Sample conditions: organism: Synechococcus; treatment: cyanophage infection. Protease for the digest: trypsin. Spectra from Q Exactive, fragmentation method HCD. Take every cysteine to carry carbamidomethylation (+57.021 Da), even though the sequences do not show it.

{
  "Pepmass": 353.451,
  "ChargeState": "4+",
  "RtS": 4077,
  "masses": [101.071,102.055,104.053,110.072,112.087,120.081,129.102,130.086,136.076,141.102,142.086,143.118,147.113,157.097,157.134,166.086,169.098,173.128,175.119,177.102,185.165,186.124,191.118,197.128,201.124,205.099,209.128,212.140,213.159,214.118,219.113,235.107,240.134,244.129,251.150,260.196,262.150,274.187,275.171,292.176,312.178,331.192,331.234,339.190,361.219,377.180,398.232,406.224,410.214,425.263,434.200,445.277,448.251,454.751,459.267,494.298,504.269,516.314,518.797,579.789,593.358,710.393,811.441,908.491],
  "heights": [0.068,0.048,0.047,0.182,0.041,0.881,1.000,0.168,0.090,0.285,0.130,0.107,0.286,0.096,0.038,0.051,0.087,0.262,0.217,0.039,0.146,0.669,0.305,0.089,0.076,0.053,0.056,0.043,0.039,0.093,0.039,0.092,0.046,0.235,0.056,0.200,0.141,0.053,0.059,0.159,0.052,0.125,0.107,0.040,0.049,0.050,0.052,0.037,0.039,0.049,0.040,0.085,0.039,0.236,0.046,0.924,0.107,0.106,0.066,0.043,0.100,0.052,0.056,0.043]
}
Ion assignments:
- immonium H, 110.072
- immonium F, 120.081
- y1-H2O, 129.102
- y1-NH3, 130.086
- y1, 147.113
- a2, 191.118
- y2-NH3, 201.124
- b2, 219.113
- y3, 275.171
- y13 3+, 398.232
- y9 2+, 406.224
- y5, 445.277
- y10 2+, 454.751
- y6, 516.314
- y11 2+, 518.797
- y8, 710.393
- y9, 811.441
- y10, 908.491
First choice: AFGVKPTGHAGLGAK
Reliability: 0.99
Could also be: none
Elemental formula: C64H103N19O17 | Intensity explained: 40% | Backbone bonds with an ion: 9 of 14 | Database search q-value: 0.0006 | Observed mass: 1409.775 Da | Order taken from the database: A1-F2, G3-V4, G8-H9, G11-L12, G13-A14